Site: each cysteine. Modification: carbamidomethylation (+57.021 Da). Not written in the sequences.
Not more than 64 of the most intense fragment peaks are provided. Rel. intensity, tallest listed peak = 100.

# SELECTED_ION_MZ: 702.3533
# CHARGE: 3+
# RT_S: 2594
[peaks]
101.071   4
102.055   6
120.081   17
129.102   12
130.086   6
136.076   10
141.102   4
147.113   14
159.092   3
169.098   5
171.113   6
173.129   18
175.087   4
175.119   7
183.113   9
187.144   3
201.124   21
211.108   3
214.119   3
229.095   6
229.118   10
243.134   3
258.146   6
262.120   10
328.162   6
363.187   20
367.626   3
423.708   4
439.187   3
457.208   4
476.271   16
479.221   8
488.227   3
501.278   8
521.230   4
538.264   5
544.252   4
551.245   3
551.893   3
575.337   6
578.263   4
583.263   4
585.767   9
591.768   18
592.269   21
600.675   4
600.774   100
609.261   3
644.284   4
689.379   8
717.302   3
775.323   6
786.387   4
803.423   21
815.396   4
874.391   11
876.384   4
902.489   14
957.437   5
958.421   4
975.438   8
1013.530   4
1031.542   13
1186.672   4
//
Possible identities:
1) LGDDKDMVTVEVNNVLSEK | 99%
Elemental formula: C88H149N23O34S | Monoisotopic mass: 2104.0358 Da | Intensity explained: 37% | Bond coverage: 13 of 18 | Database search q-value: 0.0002 | Precursor neutral mass: 2104.038 Da | Order not shown by the fragments: L1-G2, D3-D6, S17-E18
Matched peaks: 102.055: Imm-E, 129.102: y1-H2O, 130.086: y1-NH3, 147.113: y1, 171.113: b2, 258.146: a3, 328.162: int. VNN, 363.187: y3, 476.271: y4, 479.221: b9-H2O²⁺, 488.227: b9²⁺, 575.337: y5, 644.284: b6, 689.379: y6, 775.323: b7, 786.387: y7-NH3, 803.423: y7, 815.396: b15²⁺, 874.391: b8, 902.489: y8, 957.437: b9-H2O, 958.421: b9-NH3, 975.438: b9, 1013.530: y9-H2O, 1031.542: y9

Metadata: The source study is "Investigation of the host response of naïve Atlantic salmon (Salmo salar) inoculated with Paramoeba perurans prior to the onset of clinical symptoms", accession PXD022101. The biological material was derived from Salmo salar. The sample: material: blood serum. Digested with trypsin. Data were collected with HCD fragmentation on Q Exactive.